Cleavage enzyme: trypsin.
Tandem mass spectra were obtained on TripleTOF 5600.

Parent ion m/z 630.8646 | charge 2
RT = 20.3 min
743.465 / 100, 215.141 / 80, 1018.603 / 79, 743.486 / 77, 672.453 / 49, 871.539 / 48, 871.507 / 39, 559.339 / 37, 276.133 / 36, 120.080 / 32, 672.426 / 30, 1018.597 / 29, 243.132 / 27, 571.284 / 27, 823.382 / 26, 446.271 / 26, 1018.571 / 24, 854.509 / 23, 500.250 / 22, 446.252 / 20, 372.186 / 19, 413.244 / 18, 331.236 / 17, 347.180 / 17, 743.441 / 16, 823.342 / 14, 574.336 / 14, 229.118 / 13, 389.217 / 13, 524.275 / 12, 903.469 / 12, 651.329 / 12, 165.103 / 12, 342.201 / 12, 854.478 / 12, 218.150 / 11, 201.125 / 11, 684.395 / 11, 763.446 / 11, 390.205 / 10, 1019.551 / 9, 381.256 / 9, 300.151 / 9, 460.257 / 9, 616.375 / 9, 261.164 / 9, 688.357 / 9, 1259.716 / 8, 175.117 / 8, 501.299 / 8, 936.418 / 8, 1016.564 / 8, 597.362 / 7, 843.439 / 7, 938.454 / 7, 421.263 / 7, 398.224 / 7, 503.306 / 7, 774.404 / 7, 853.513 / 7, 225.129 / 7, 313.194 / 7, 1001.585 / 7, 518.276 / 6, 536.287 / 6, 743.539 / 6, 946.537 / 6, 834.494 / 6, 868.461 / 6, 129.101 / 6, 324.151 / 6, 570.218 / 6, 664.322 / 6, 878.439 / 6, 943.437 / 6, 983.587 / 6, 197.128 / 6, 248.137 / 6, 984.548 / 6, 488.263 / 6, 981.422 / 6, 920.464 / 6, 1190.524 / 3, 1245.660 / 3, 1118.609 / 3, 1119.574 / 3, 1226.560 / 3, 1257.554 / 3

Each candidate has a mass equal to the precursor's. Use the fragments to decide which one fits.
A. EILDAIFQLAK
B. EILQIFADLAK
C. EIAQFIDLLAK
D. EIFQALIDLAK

Candidate D, EIFQALIDLAK.

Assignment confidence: 0.99
Peak labels:
ion	m/z
imm. F	120.080
y1-H2O	129.101
y2-NH3	201.125
a2	215.141
y2	218.150
b2	243.132
y3	331.236
internal LID	342.201
b3-H2O	372.186
internal IFQ	389.217
b3	390.205
y4	446.252
internal IFQA	460.257
b4-H2O	500.250
y5	559.339
b5-H2O	571.284
y6	672.426
y7	743.465
y8-H2O	853.513
y8-NH3	854.509
y8	871.539
y9-NH3	1001.585
y9	1018.597